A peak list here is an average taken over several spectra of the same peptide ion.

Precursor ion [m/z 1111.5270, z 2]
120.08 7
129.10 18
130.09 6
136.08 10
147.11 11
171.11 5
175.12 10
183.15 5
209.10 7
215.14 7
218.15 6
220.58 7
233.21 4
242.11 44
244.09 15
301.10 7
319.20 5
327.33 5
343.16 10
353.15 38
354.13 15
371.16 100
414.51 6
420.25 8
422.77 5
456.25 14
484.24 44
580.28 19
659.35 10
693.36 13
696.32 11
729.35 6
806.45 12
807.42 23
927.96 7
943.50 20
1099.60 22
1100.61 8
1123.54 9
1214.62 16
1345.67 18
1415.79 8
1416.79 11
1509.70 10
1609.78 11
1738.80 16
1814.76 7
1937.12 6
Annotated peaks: 371.16: b3 | 484.24: b4 | 242.11: b2 | 353.15: b3-18 | 1099.60: y10 | 943.50: y8 | 580.28: y5 | 1345.67: y12 | 129.10: y1-18 | 1214.62: y11 | 1738.80: y15 | 354.13: b3-17 | 244.09: int NE | 456.25: a4 | 693.36: y6 | 806.45: y7 | 696.32: b6-18 | 147.11: y1 | 1609.78: y14 | 343.16: a3 | 136.08: immonium Y | 1100.61: y10 isotope | 420.25: y4 | 130.09: y1-17 | 218.15: y2 | 319.20: y3
Call: [+27.9949]-VNEIETYMDGVHLIC[+57.0215]TTAK (prob. 99%)
PTMs: formylation on the N-terminus and carbamidomethylation on C15; Protein match: PTS system galactitol-specific EIIB component (gatB, P37188); Position in protein: 41-59; Organism: Escherichia coli

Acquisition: The sample derives from Escherichia coli. Fragmentation was done with HCD.